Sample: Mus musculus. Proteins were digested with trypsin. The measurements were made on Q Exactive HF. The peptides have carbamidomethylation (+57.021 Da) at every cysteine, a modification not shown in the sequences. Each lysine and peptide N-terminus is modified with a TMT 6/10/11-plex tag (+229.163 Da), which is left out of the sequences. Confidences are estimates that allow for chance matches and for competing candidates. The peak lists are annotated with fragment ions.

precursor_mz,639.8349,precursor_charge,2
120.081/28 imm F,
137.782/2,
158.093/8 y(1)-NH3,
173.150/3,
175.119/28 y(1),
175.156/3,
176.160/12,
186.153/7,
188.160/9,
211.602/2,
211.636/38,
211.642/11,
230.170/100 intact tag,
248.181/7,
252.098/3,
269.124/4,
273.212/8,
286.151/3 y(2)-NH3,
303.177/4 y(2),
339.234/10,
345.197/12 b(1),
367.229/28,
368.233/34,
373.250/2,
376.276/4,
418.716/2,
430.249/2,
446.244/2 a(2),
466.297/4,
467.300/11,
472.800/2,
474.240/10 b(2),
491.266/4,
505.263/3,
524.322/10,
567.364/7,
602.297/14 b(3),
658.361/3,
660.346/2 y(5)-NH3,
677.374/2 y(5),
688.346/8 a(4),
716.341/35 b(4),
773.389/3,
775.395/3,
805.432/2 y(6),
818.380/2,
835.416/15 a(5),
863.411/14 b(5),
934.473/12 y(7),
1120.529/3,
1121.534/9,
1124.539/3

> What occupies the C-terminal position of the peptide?
The residue is arginine (R).

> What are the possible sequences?
1) DEQNFLQR (almost certain)

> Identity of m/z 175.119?
At m/z 175.119 the ion is y(1), which denotes the last residue (R), charge 1+.

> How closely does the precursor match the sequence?
The m/z should be 639.8356 in theory, so the error is -1.1 ppm.

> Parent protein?
Asialoglycoprotein receptor 1 (Asgr1, P34927), residues 195 to 202.